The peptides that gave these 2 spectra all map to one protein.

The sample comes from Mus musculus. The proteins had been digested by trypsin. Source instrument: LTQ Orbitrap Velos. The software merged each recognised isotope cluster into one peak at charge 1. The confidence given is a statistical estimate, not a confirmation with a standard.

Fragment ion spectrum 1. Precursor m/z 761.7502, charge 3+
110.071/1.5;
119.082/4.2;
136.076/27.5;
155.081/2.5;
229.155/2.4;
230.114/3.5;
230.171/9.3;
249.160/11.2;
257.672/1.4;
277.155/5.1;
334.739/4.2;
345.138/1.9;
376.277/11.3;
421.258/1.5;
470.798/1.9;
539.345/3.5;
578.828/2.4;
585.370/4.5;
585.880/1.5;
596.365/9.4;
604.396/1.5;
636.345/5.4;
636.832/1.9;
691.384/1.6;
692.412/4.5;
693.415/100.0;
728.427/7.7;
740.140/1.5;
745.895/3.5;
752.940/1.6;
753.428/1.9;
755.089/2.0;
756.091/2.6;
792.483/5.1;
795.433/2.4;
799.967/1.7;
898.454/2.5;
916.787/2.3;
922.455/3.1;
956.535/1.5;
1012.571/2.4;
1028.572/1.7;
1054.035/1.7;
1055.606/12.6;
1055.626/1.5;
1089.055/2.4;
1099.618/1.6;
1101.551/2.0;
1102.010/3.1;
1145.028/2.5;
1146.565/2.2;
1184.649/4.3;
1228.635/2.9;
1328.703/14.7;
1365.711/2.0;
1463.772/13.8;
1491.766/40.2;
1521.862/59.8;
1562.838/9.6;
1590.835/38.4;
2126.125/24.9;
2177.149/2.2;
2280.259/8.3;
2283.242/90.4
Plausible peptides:
  [TMT6plex]-AGRVDLVDESGYVPGYK[TMT6plex] [99%]
Annotated peaks: imm Y = 136.076 | int PG = 155.081 | whole tag = 230.171 | b3++ = 257.672 | y1 = 376.277 | b6++ = 421.258 | b7++ = 470.798 | y2 = 539.345 | y3 = 596.365 | b10++ = 636.345 | y4 = 693.415 | b5 = 728.427 | y5 = 792.483 | y7 = 1012.571 | b8 = 1055.606 | b9 = 1184.649 | y9 = 1228.635 | b11 = 1328.703 | a12 = 1463.772 | b12 = 1491.766 | a13 = 1562.838 | b13 = 1590.835 | prec = 2283.242

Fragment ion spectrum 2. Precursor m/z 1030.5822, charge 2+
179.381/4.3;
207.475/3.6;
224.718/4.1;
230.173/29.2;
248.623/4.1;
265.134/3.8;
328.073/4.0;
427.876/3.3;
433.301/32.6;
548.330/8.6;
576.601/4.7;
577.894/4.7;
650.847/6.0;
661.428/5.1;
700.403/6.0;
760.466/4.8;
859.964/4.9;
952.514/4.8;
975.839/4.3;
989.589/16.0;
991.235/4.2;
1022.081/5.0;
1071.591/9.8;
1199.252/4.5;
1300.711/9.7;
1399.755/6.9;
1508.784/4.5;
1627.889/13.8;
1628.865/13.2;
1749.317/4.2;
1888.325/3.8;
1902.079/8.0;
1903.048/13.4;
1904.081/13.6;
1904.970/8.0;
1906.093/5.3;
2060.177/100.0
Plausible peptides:
  [TMT6plex]-LC[Propionamide]K[TMT6plex]DC[Propionamide]HVIDGK[TMT6plex] [99%]
Annotated peaks: whole tag = 230.173 | y2 = 433.301 | y3 = 548.330 | b6++ = 650.847 | b7++ = 700.403 | y5 = 760.466 | b4 = 989.589 | prec-NH3++ = 1022.081 | y7 = 1071.591 | b6 = 1300.711 | b7 = 1399.755 | b9 = 1627.889 | prec = 2060.177

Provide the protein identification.
Tubulin polymerization-promoting protein (Tppp, Q7TQD2).

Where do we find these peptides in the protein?
LCKDCHVIDGK (78-88), AGRVDLVDESGYVPGYK (189-205).

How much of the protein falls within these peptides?
28 out of 218 residues (13%).